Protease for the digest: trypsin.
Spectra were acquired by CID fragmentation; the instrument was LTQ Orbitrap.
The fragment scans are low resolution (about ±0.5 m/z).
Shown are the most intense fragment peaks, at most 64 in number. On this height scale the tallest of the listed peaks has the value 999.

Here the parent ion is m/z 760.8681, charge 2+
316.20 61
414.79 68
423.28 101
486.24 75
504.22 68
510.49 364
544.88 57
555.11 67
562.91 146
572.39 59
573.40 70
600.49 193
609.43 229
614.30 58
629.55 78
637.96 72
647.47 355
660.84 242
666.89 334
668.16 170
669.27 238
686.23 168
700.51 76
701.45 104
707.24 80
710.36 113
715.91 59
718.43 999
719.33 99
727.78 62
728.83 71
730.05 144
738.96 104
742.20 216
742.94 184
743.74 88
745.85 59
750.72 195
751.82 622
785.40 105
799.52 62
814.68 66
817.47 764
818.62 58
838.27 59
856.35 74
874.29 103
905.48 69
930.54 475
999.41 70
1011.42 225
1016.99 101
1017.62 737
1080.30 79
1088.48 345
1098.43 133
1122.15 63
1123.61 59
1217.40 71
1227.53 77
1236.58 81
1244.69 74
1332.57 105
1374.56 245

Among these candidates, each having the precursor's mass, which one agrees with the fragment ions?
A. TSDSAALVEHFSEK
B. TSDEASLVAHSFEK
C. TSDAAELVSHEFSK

Answer: B (TSDEASLVAHSFEK).

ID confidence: 99%
Ion assignments: 423.28 -> y3+ | 486.24 -> b5-H2O+ | 504.22 -> b5+ | 510.49 -> y4+ | 544.88 -> y10++ | 573.40 -> b6-H2O+ | 600.49 -> y11-H2O++ | 609.43 -> y11++ | 647.47 -> y5+ | 666.89 -> y12++ | 686.23 -> b7-H2O+ | 700.51 -> y6-H2O+ | 701.45 -> y6-NH3+ or y13-H2O++ | 710.36 -> y13++ | 718.43 -> y6+ | 719.33 -> y6+ isotope | 751.82 -> precursor-H2O++ | 785.40 -> b8-H2O+ | 799.52 -> y7-H2O+ | 817.47 -> y7+ | 818.62 -> y7+ isotope | 856.35 -> b9-H2O+ | 874.29 -> b9+ | 930.54 -> y8+ | 1011.42 -> b10+ | 1017.62 -> y9+ | 1088.48 -> y10+ | 1098.43 -> b11+ | 1227.53 -> b12-H2O+ | 1332.57 -> y12+ | 1374.56 -> b13+